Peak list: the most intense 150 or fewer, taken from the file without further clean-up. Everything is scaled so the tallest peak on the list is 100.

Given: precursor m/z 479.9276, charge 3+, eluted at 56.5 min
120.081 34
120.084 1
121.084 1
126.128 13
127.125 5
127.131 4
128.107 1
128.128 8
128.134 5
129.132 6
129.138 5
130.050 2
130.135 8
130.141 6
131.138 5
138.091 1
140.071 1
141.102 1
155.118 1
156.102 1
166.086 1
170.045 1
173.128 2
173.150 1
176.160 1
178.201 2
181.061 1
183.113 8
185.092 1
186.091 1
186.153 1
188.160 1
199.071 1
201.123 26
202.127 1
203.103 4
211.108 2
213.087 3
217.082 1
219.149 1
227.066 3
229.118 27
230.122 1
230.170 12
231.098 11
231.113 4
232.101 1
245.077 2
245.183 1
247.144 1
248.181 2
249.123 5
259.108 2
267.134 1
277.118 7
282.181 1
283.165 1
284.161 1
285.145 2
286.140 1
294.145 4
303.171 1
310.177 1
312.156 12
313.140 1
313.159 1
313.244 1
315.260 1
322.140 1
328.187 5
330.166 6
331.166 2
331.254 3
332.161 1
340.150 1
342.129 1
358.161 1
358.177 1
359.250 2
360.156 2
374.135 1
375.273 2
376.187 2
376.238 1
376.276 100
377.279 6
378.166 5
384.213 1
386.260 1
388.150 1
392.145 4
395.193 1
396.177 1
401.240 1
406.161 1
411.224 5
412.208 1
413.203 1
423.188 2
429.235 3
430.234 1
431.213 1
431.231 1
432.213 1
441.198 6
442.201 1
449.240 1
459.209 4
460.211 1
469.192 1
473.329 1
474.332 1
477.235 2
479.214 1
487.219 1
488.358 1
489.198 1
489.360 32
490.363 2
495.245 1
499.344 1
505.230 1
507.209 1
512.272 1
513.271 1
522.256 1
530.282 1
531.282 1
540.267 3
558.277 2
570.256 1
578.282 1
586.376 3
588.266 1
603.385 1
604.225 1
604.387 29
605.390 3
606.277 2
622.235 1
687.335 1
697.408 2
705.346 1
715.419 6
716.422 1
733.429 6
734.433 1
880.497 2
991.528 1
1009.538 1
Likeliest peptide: VEVTEFEDIK(tmt)
Certainty: very high
Could also be: n/a
Mods: a TMT 6/10/11-plex tag on K10
Monoisotopic mass: 1436.7602 Da
Precursor mass error: +0.6 ppm
Share of listed intensity explained: 85%
Precursor neutral mass: 1436.761 Da
Residues the ladder does not order: V1-E2
Explained peaks:
y1+: 376.276
y2+: 489.360
y2++: 245.183
y3+: 604.387
y4+: 733.429
y5+: 880.497
y6+: 1009.538
b2+: 229.118
b3+: 328.187
b4+: 429.235
b5+: 558.277
b6+: 705.346
y1-NH3+: 359.250
y3-H2O+: 586.376
y4-H2O+: 715.419
y6-H2O+: 991.528
b2-H2O+: 211.108
b3-H2O+: 310.177
b4-H2O+: 411.224
b5-H2O+: 540.267
b6-H2O+: 687.335
a2+: 201.123
a4+: 401.240
a5+: 530.282
internal-TE-CO: 203.103
internal-TE-H2O: 213.087
internal-ED-CO: 217.082
internal-ED-H2O: 227.066
internal-TE: 231.098
internal-ED: 245.077
internal-EF-CO: 249.123
internal-EF-H2O: 259.108
internal-EF: 277.118
internal-EVT-H2O: 312.156
internal-EVT: 330.166
internal-EDI-H2O: 340.150
internal-EDI: 358.161
internal-TEF-H2O: 360.156
internal-FED-H2O: 374.135
internal-TEF: 378.166
internal-EFE-H2O: 388.150
internal-FED: 392.145
internal-EFE: 406.161
internal-EVTE: 459.209
internal-VTEF: 477.235
internal-FEDI: 505.230
internal-TEFE: 507.209
F immonium: 120.081
whole tag: 230.170
tag reporter: 126.128
tag reporter: 127.125
tag reporter: 127.131
tag reporter: 128.128
tag reporter: 128.134
tag reporter: 129.132
tag reporter: 129.138
tag reporter: 130.135
tag reporter: 130.141
tag reporter: 131.138
F immonium isotope: 121.084
a2+ isotope: 202.127
b2+ isotope: 230.122
internal-TE isotope: 232.101
internal-EVT-H2O isotope: 313.159
y1+ isotope: 377.279
b4+ isotope: 430.234
internal-EVTE isotope: 460.211
y2+ isotope: 490.363
y3+ isotope: 605.390
y4-H2O+ isotope: 716.422
y4+ isotope: 734.433

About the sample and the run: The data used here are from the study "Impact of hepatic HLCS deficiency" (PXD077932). Organism(s): Mus musculus. Proteins were subjected to digestion with trypsin. Fragmentation was carried out by HCD, with Orbitrap Fusion Lumos as the instrument.